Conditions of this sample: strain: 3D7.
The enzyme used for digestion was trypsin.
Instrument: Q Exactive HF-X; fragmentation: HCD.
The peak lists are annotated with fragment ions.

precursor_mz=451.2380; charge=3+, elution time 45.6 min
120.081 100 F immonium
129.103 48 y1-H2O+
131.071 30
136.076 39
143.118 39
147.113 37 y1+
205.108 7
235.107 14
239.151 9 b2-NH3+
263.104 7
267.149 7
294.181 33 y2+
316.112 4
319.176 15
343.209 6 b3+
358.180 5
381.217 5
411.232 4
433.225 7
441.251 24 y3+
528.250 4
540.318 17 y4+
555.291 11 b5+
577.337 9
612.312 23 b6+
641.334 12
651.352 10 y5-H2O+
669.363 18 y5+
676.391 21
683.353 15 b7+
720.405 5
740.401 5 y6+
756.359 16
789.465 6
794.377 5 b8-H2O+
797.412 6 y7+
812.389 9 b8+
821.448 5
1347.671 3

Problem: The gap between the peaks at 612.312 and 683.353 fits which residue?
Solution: Taking the difference yields 71.041, in agreement with alanine (A), residue mass 71.037.

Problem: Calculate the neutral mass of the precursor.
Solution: 1350.692 Da = 3 × (m/z − 1.00728).

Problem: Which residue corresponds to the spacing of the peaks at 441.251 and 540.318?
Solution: The gap amounts to 99.067; the matching residue is valine (V) at residue mass 99.068.

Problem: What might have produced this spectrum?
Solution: VRSPDGAEVFFK
Est. probability: 0.99

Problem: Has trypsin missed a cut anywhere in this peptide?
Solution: Cleavage was missed after R2, for a total of 1.

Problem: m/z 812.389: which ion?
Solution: m/z 812.389 is b8+: the first 8 residues (VRSPDGAE), charge 1+.

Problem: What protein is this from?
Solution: Small ubiquitin-related modifier (PF3D7_0505800, Q8I444), residues 27 to 38.